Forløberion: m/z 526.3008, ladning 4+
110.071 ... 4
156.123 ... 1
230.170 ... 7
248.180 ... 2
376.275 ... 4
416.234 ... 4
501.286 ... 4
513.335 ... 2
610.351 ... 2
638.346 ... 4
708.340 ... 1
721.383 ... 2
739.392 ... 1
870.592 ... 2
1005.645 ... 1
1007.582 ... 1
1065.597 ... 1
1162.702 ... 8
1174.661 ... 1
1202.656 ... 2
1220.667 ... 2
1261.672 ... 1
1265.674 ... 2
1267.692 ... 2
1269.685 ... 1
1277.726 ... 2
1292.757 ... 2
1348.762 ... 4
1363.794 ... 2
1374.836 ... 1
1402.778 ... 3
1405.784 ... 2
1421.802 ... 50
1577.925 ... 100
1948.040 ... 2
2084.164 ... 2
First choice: (tmt)-VGN(deam)HTAEGTGTNK(tmt)K(tmt), probability 0.85
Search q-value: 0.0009
Organism: Homo sapiens
Order taken from the database: V1-N3, E7-T9, G10-K13
Interpreted peaks:
- 230.170: tag ion
- 501.286: b(3)+
- 638.346: b(4)+
- 110.071: imm. H
- 376.275: y(1)+
- 1292.757: y(8)+
- 610.351: a(4)+
- 1363.794: y(9)+
- 721.383: b(5)-H2O+
- 1005.645: y(5)+
- 739.392: b(5)+

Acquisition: Derived from Homo sapiens. The sample: material: esophageal biopsy; multiplexed: Barrett's esophagus, paired adjacent normal and non-Barrett's control biopsies. Proteins were subjected to digestion with trypsin. Instrument = Q Exactive HF-X. Peaks come from MaxQuant's processed lists, in which most multiply charged fragments are given as 1+.